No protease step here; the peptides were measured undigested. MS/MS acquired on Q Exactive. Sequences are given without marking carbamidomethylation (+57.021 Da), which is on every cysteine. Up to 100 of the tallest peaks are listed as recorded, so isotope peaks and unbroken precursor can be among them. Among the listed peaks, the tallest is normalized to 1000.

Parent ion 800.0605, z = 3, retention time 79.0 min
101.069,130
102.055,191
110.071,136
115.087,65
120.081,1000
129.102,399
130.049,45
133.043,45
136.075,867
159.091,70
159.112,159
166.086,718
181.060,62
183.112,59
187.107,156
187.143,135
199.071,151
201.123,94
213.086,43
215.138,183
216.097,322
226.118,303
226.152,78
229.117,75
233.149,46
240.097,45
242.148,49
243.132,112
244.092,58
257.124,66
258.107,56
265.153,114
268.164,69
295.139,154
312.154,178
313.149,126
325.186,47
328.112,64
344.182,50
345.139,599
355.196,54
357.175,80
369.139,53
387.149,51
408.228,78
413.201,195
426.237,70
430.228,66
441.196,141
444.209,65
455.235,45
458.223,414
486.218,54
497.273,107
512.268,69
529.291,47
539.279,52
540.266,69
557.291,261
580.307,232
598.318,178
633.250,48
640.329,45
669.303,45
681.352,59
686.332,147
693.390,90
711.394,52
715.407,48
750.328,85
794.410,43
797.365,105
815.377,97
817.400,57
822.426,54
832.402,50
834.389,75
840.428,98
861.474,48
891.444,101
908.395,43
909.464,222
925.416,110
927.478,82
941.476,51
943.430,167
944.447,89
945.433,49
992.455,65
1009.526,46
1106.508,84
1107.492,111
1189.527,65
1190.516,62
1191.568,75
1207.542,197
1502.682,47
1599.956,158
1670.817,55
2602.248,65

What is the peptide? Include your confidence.
TNEIVEEQYTPQSLATLESVF, probability 0.99

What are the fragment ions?
101.069 [imm. Q], 102.055 [imm. E], 120.081 [imm. F], 136.075 [imm. Y], 159.112 [SV-CO internal], 166.086 [y1], 183.112 [SL-H2O internal], 187.107 [SV internal], 187.143 [TL-CO internal], 199.071 [b2-NH3], 201.123 [SL internal], 215.138 [TL internal], 216.097 [b2], 226.118 [PQ internal], 229.117 [VE internal], 240.097 [EQ-H2O internal], 243.132 [EI internal], 244.092 [NE internal], 258.107 [EQ internal], 265.153 [y2], 295.139 [PQS-H2O internal], 313.149 [PQS internal], 328.112 [b3-NH3], 344.182 [TLE internal], 345.139 [b3], 357.175 [NEI internal], 369.139 [EEQ-H2O internal], 387.149 [EEQ internal], 430.228 [a4], 441.196 [b4-NH3], 458.223 [b4], 486.218 [VEEQ internal], 497.273 [PQSLA internal], 539.279 [b5-H2O], 540.266 [b5-NH3], 557.291 [b5], 598.318 [PQSLAT internal], 669.303 [b6-NH3], 686.332 [b6], 797.365 [b7-H2O], 815.377 [b7], 861.474 [y8-H2O], 925.416 [b8-H2O], 943.430 [b8], 1189.527 [b10-H2O], 1207.542 [b10]

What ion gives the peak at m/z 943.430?
The signal at m/z 943.430 is annotated b8: the first 8 residues (TNEIVEEQ), charge 1+.

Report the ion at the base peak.
The peak at m/z 120.081 belongs to imm. F, i.e. the immonium ion of phenylalanine.